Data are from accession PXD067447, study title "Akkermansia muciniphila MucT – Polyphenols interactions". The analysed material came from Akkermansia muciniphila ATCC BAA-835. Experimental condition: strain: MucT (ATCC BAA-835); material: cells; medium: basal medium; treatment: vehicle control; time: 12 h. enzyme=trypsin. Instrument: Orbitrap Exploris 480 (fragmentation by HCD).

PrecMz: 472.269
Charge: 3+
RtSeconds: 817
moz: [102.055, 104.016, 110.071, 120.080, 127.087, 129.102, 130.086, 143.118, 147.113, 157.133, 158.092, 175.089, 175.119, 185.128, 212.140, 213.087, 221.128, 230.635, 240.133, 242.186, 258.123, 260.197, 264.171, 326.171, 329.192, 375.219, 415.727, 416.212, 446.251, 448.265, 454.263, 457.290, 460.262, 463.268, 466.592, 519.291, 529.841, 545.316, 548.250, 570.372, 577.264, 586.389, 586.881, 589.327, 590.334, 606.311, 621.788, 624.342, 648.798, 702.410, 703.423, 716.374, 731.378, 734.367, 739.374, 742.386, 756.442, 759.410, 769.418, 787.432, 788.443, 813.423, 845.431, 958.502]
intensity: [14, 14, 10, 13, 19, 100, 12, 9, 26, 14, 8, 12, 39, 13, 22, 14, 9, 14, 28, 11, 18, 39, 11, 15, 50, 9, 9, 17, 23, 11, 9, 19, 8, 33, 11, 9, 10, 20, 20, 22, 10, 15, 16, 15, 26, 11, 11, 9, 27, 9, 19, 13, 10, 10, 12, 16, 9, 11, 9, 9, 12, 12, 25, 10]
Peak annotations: y3 = 329.192, y1 = 175.119, b8 = 845.431, b4 = 446.251, y5 = 570.372, b5 = 545.316, y4 = 457.290, immonium E = 102.055, b7 = 716.374, immonium F = 120.080, p-17^3 = 466.592, b9 = 958.502, y7 = 756.442, b3 = 375.219, y1-17 = 158.092
Putative IDs: {"RFAAVNGELKPGR": 0.99}
Mods: none
Calculated mass: 1413.7841 Da
Share of listed intensity explained: 26%
Cleavages seen: 9 of 12
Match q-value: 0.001
From protein: Kelch repeat-containing protein (Amuc_1425, B2UKX4)
Location: 304-316
Order taken from the database: R1-A3, P11-G12